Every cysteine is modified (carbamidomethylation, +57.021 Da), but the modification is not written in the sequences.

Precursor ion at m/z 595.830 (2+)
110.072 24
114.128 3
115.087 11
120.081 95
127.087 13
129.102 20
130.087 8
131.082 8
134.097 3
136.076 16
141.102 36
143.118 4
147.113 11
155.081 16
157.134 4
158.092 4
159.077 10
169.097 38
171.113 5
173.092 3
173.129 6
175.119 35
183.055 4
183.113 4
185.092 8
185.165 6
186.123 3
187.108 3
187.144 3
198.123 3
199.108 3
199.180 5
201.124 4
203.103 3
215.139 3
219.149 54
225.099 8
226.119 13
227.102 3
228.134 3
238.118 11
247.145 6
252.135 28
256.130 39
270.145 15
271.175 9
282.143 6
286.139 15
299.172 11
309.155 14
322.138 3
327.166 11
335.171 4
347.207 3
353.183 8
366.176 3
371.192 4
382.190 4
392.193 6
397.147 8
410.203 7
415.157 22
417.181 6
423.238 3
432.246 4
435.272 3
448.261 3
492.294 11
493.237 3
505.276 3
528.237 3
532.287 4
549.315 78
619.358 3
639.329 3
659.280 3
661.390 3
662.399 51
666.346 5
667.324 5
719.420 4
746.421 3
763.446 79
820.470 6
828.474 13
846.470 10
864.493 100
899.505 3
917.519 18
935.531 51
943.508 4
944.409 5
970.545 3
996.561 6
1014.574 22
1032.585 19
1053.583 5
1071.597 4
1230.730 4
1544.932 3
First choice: TGPATTLGGFIR (firm)
PTMs: none | Chemical formula: C53H87N15O16 | Intensity explained: 69% | Bond coverage: 9 of 11 | Precursor neutral mass: 1189.645 Da
Assigned peaks: {"120.081": "imm F", "127.087": "int. GP-CO", "131.082": "a2", "141.102": "int. PA-CO", "143.118": "int. LG-CO", "155.081": "int. GP", "158.092": "y1-NH3", "159.077": "b2", "169.097": "int. PA", "171.113": "int. LG", "173.092": "int. AT", "175.119": "y1", "185.092": "int. TT-H2O", "187.144": "int. TL-CO", "203.103": "int. TT", "215.139": "int. TL", "226.119": "int. GPA", "228.134": "a3", "238.118": "b3-H2O", "252.135": "int. PAT-H2O", "256.130": "b3", "270.145": "int. PAT", "271.175": "y2-NH3", "299.172": "a4", "309.155": "b4-H2O", "327.166": "b4", "371.192": "int. PATT", "410.203": "b5-H2O", "435.272": "y3", "492.294": "y4", "532.287": "y5-NH3", "549.315": "y5", "662.399": "y6", "746.421": "y7-NH3", "763.446": "y7", "864.493": "y8", "917.519": "y9-H2O", "935.531": "y9", "1014.574": "y10-H2O", "1032.585": "y10", "1071.597": "y11-H2O"}

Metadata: The study covers Spodoptera frugiperda and Trichoplusia ni. Sample conditions: strain: Sf21; material: cells; extract: tryptic peptides, high pH reversed-phase prefractionated; method: MaxQuant Andromeda peak list, HCD FTMS. The sample was digested using trypsin. Where isotope peaks gave a fragment's charge, it was converted to its singly charged m/z.